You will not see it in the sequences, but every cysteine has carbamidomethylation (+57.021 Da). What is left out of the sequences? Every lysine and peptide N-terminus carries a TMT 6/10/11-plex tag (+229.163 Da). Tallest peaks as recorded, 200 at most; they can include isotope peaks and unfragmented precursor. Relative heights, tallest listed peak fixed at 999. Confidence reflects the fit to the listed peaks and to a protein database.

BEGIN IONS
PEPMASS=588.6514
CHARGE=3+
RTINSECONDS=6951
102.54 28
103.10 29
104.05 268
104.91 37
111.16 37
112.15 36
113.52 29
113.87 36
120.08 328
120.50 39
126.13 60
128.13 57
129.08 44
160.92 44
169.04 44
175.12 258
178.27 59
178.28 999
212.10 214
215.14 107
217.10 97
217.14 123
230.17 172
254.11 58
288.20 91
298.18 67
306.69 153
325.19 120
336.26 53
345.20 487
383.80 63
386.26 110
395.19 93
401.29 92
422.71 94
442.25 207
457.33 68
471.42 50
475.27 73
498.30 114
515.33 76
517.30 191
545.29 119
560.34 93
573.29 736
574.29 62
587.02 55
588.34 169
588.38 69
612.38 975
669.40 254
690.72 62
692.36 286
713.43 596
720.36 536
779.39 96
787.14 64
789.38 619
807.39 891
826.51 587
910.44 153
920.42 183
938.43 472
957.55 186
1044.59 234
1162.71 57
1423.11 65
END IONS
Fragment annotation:
  104.05 imm M
  120.08 imm F
  126.13 reporter ion
  128.13 reporter ion
  175.12 y1
  212.10 int. PN
  215.14 int. IT
  230.17 cleaved tag
  288.20 y2
  298.18 y5-NH3++
  306.69 y5++
  325.19 int. PNI
  345.20 b1
  401.29 y3
  442.25 b2
  498.30 y4-NH3
  515.33 y4
  545.29 a3
  573.29 b3
  574.29 b3 M+1
  612.38 y5
  692.36 a4
  713.43 y6
  720.36 b4
  779.39 a5
  789.38 b5-H2O
  807.39 b5
  826.51 y7
  910.44 a6
  920.42 b6-H2O
  938.43 b6
  957.55 y8
  1044.59 y9
Shortlist: {"DPMFSMITPNILR": 0.99}
Modified residues: only the fixed ones
Chemical formula: C76[13C]4H131N18[15N]O21S2
Theoretical neutral mass: 1762.9313 Da
Precursor error: +0.6 ppm
Explained intensity: 74%
Bond coverage: 12 of 12
From protein: Complement C3 (C3, A0A8C0NYP3)
Neutral mass: 1762.932 Da
Order not fixed by the main ion series: none

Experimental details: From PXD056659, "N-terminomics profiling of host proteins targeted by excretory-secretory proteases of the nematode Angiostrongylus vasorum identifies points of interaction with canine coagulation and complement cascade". Species in the dataset: Canis lupus familiaris and Angiostrongylus vasorum. Conditions of this sample: material: serum; health: healthy; tmt channels: Angiostrongylus vasorum ESP-treated and PBS control, 5 dogs each; extract: post-polymer N-terminal peptides (TAILS). Peptides were produced with trypsin as the protease. For these measurements the instrument was Orbitrap Fusion Lumos and fragmentation was done by HCD.